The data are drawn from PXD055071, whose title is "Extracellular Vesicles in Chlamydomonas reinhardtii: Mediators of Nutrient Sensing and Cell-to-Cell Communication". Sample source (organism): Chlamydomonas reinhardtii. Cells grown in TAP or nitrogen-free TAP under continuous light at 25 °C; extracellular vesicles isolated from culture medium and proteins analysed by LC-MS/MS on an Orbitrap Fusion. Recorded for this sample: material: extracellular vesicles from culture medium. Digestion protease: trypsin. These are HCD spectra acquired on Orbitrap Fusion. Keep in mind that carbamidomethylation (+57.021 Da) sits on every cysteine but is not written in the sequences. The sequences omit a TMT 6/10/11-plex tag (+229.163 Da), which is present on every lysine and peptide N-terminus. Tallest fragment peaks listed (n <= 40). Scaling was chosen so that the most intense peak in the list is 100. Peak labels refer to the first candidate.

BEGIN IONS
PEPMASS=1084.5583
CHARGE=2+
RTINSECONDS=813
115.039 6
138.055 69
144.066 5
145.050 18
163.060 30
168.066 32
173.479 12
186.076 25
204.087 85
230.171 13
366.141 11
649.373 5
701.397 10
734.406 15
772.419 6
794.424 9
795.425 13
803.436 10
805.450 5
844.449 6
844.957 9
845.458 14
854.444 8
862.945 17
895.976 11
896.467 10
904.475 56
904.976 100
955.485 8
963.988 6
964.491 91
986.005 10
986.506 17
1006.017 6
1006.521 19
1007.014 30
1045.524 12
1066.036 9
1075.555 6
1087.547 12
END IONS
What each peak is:
230.171	whole tag
734.406	y4
805.450	y5
1075.555	precursor-H2O++
Suggested sequence: VSATGPTCTASTAPTCK
Estimated probability: 60%